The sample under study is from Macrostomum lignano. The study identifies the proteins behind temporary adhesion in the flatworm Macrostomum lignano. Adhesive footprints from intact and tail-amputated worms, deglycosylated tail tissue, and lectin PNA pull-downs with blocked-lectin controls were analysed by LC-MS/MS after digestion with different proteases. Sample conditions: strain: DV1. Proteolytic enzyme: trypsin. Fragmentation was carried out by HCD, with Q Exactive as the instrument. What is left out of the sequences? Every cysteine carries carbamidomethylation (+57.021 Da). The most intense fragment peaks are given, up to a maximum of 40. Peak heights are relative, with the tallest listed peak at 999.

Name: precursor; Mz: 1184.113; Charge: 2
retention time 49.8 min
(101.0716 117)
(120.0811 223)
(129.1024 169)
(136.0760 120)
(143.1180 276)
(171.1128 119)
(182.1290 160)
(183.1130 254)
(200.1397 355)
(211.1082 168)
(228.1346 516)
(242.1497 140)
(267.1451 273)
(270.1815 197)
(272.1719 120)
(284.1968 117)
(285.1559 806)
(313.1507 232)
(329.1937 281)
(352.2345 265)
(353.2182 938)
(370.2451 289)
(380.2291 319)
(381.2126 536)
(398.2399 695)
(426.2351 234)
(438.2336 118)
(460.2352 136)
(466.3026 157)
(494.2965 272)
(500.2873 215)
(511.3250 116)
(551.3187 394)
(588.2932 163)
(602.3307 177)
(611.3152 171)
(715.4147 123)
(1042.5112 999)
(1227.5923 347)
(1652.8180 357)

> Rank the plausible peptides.
1. QVGIIGFPTNLGQPNSGVQMGPR (99%)

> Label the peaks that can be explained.
1042.5112 → y10
285.1559 → b3
398.2399 → b4
381.2126 → b4-NH3
228.1346 → b2
551.3187 → b6-NH3
1652.8180 → y16
200.1397 → a2
1227.5923 → y12
380.2291 → b4-H2O
370.2451 → a4
329.1937 → y3
143.1180 → int(GI-CO)
267.1451 → b3-H2O
494.2965 → b5-NH3
426.2351 → int(PTNL)
313.1507 → int(PTN)
120.0811 → imm. F
270.1815 → int(VGI)
611.3152 → int(PTNLGQ)
211.1082 → b2-NH3
588.2932 → y5
460.2352 → y4
715.4147 → b7
272.1719 → y2
171.1128 → int(GI)
284.1968 → int(GII)
101.0716 → a1
511.3250 → b5

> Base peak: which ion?
m/z 1042.5112 corresponds to y10, i.e. the last 10 residues (PNSGVQMGPR), charge 1+.

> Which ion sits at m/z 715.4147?
m/z 715.4147 = b7; the first 7 residues (QVGIIGF), charge 1+.

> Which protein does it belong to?
Arginase (A0A1I8GWE2), residues 45 to 67; number of other genes with the same peptide: 1.